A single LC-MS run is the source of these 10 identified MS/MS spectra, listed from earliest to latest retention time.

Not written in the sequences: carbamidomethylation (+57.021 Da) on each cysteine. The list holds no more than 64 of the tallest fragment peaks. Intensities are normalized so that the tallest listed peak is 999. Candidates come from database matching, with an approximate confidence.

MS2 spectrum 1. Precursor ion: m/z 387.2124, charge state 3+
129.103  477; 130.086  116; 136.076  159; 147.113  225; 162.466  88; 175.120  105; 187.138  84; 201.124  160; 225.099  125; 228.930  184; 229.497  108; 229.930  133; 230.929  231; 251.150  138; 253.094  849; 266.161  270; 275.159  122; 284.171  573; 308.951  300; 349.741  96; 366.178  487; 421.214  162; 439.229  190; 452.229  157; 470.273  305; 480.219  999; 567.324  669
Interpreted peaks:
* 147.113 = y1 +K
* 284.171 = y2 +H
* 470.273 = y4 +SV
* 567.324 = y5 +P
* 253.094 = b2 +DH
* 366.178 = b3 +I
* 480.219 = b4 +N
* 129.103 = y1-H2O
* 130.086 = y1-NH3
* 266.161 = y2-H2O
* 275.159 = y5-H2O++
* 225.099 = a2
* 452.229 = a4
* 251.150 = int HI
Candidate peptides:
  DHINIPSVHK | 0.99

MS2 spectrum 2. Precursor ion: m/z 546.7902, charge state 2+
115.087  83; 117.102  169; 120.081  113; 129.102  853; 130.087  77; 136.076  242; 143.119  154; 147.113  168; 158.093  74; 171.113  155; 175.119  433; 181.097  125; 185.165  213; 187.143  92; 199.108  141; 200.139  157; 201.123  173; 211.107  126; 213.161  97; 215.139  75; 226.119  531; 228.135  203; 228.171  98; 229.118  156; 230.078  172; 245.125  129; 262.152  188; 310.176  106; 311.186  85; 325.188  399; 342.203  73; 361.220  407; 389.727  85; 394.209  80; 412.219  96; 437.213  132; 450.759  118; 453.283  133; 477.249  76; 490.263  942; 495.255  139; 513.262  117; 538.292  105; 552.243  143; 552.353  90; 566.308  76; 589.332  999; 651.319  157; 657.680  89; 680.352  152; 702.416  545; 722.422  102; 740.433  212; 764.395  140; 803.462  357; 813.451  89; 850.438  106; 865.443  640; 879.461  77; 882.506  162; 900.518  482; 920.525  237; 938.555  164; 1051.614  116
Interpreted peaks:
* 175.119 = y1 +R
* 437.213 = y3 +FD
* 552.243 = y4 +D
* 764.395 = y6 +IV
* 865.443 = y7 +T
* 228.135 = b2 +VQ
* 158.093 = y1-NH3
* 211.107 = b2-NH3
* 200.139 = a2
* 120.081 = F immonium
Candidate peptides:
  VQTIVDFDR | 0.99

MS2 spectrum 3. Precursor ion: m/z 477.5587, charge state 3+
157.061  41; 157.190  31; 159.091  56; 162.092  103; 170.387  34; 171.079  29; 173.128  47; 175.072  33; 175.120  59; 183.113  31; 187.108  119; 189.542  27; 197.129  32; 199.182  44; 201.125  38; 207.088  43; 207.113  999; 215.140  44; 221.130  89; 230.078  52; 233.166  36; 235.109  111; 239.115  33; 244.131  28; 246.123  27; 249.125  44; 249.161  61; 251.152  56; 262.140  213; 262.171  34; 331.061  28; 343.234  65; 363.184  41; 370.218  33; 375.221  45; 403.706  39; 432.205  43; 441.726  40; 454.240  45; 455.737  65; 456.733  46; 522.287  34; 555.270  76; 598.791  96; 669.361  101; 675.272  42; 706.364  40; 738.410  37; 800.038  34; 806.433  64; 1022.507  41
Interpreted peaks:
* 262.140 = y2 +DK
* 375.221 = y3 +I
* 522.287 = y4 +F
* 669.361 = y5 +F
* 806.433 = y6 +H
* 403.706 = y6++
* 454.240 = y7++ +T
* 1022.507 = y8 +D
* 555.270 = y9++ +S
* 598.791 = y10++ +S
* 235.109 = b2 +SF
* 244.131 = y2-H2O
* 207.113 = a2
* 157.061 = int SS-H2O
* 175.072 = int SS
* 239.115 = int TH
* 432.205 = int HFF
Candidate peptides:
  SFSSDTHFFIDK | 0.99

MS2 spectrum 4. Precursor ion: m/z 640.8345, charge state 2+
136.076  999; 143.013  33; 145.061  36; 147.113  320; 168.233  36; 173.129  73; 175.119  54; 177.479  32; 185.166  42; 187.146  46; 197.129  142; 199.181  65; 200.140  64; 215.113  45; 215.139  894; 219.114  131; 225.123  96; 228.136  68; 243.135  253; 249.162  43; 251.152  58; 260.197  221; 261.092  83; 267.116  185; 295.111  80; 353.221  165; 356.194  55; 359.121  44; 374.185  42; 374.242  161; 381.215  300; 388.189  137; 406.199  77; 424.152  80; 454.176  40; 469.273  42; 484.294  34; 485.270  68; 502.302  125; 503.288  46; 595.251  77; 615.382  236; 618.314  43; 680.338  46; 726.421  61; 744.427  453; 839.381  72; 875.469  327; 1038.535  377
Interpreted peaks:
* 147.113 = y1 +K
* 260.197 = y2 +I
* 374.242 = y3 +N
* 502.302 = y4 +Q
* 615.382 = y5 +L
* 744.427 = y6 +E
* 875.469 = y7 +M
* 1038.535 = y8 +Y
* 243.135 = b2 +EI
* 406.199 = b3 +Y
* 485.270 = y4-NH3
* 726.421 = y6-H2O
* 225.123 = b2-H2O
* 388.189 = b3-H2O
* 215.139 = a2
* 200.140 = int NI-CO
* 228.136 = int NI
* 261.092 = int ME
* 267.116 = int YM-CO
* 295.111 = int YM
* 356.194 = int LQN
* 424.152 = int YME
* 136.076 = Y immonium
Candidate peptides:
  EIYMELQNIK | 0.99

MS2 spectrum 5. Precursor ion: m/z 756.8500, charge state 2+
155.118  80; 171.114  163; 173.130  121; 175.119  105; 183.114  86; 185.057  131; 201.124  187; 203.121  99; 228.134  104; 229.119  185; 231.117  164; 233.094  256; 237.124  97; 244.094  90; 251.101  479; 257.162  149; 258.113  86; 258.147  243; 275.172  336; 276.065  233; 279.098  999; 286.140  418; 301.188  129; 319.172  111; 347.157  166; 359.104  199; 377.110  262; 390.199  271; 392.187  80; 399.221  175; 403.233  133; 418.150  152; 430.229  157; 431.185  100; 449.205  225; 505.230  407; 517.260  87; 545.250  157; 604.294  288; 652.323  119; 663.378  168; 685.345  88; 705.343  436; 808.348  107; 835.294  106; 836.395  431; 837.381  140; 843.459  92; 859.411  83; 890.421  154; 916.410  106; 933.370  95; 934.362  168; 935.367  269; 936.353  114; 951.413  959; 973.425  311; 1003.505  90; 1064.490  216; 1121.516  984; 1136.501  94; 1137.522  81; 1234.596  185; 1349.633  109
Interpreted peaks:
* 275.172 = y2 +QK
* 390.199 = y3 +D
* 505.230 = y4 +D
* 604.294 = y5 +V
* 705.343 = y6 +T
* 836.395 = y7 +M
* 951.413 = y8 +D
* 1064.490 = y9 +L
* 1121.516 = y10 +G
* 1234.596 = y11 +L
* 1349.633 = y12 +D
* 279.098 = b2 +YD
* 392.187 = b3 +L
* 449.205 = b4 +G
* 808.348 = b7 +LDM
* 257.162 = y2-H2O
* 258.147 = y2-NH3
* 251.101 = a2
* 171.114 = int LG
* 173.130 = int TV-CO
* 183.114 = int TV-H2O
* 201.124 = int TV
* 229.119 = int DL
* 244.094 = int DQ
* 286.140 = int DLG
Candidate peptides:
  YDLGLDMTVDDQK | 0.99

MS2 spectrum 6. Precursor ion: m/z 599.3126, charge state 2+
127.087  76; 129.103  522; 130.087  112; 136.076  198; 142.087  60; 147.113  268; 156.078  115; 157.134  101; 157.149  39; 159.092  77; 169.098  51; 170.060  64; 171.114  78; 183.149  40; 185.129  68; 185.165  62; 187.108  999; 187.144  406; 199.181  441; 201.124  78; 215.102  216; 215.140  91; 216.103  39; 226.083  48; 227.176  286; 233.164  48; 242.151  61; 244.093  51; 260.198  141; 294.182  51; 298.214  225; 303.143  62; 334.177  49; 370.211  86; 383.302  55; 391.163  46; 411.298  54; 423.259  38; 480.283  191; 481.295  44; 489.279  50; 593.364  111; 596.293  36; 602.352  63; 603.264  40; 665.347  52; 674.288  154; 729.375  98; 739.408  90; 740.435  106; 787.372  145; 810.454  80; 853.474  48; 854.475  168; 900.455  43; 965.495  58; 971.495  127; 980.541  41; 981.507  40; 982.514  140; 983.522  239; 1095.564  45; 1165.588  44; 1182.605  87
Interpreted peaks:
* 147.113 = y1 +K
* 260.198 = y2 +L
* 423.259 = y3 +Y
* 480.283 = y4 +G
* 593.364 = y5 +I
* 740.435 = y6 +F
* 854.475 = y7 +N
* 983.522 = y8 +E
* 215.102 = b2 +DV
* 129.103 = y1-H2O
* 130.087 = y1-NH3
* 187.108 = a2
* 334.177 = int IGY
* 391.163 = int ENF
* 136.076 = Y immonium
Candidate peptides:
  DVENFIGYLK | 0.99

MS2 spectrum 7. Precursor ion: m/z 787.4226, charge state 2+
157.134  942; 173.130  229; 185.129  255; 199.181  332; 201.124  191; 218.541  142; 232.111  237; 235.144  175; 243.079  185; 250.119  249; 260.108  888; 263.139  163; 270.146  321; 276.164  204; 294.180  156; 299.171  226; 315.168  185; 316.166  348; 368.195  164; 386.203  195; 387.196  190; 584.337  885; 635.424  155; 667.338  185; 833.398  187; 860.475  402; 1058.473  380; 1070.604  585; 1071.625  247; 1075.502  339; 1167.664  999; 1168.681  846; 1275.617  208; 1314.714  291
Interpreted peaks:
* 860.475 = y7
* 1070.604 = y9 +PI
* 1167.664 = y10 +P
* 584.337 = y10++
* 260.108 = b2 +VC
* 232.111 = a2
Candidate peptides:
  VCFPPIITLQEEK | 0.90

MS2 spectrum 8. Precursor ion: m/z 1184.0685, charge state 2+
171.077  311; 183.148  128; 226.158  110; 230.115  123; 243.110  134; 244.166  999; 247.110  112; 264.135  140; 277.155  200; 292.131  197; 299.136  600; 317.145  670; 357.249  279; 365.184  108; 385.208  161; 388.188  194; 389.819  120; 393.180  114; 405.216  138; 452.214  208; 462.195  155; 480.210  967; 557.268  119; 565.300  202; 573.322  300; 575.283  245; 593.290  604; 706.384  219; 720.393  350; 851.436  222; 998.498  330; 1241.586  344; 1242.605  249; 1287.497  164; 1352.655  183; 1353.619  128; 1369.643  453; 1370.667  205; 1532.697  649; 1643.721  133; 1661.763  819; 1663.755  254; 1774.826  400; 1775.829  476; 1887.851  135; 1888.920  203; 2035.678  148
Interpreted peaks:
* 244.166 = y2 +PK
* 357.249 = y3 +L
* 573.322 = y5 +SE
* 720.393 = y6 +F
* 851.436 = y7 +M
* 1241.586 = y10 +NEF
* 1532.697 = y12 +YQ
* 1661.763 = y13 +E
* 1774.826 = y14 +I
* 317.145 = b3 +STQ
* 480.210 = b4 +Y
* 593.290 = b5 +L
* 706.384 = b6 +I
* 998.498 = b8 +EY
* 1369.643 = b11 +QNE
* 1643.721 = y13-H2O
* 171.077 = b2-H2O
* 299.136 = b3-H2O
* 462.195 = b4-H2O
* 575.283 = b5-H2O
* 452.214 = a4
* 565.300 = a5
* 230.115 = int TQ
* 243.110 = int QN
* 264.135 = int QY-CO
* 277.155 = int YL
* 292.131 = int QY
* 393.180 = int TQY
* 405.216 = int QYL
* 1775.829 = y14 isotope
Candidate peptides:
  STQYLIEYQNEFMFSELPK | 0.99

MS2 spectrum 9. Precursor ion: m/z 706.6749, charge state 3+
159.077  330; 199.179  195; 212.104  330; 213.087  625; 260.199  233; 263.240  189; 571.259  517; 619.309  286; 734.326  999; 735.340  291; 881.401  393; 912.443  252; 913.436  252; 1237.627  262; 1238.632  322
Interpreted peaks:
* 260.199 = y2 +IK
* 912.443 = y7
* 1237.627 = y10 +PDI
* 619.309 = y10++
* 571.259 = b5
* 734.326 = b6 +Y
* 881.401 = b7 +F
* 213.087 = int PD
* 1238.632 = y10 isotope
Candidate peptides:
  VHGYNYFPDINFFEDIK | 0.90

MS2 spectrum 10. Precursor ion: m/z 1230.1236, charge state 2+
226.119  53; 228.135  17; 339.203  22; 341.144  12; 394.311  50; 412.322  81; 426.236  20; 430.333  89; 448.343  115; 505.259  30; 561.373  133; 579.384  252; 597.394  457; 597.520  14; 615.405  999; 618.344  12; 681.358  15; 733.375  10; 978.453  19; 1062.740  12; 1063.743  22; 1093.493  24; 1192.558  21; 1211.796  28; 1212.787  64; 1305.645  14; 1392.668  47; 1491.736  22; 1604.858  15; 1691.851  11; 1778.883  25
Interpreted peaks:
* 505.259 = y4
* 618.344 = y5 +I
* 733.375 = y6 +D
* 978.453 = y8 +NM
* 1093.493 = y9 +D
* 1192.558 = y10 +V
* 1305.645 = y11 +L
* 1392.668 = y12 +S
* 1491.736 = y13 +V
* 1691.851 = y15 +SL
* 1778.883 = y16 +S
* 228.135 = b2 +NL
* 681.358 = b6
Candidate peptides:
  NLDPQISSLVSLVDNMDITQEK | 0.90

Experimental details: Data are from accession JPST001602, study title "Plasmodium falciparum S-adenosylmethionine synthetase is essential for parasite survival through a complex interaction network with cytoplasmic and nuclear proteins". Experimental condition: organism: Plasmodium falciparum; strain: NF54; extract: streptavidin pull-down of biotinylated proteins; method: nanoLC-MS/MS Orbitrap Exploris 480 DDA positive mode. The sample was digested using trypsin. The fragments were produced by HCD.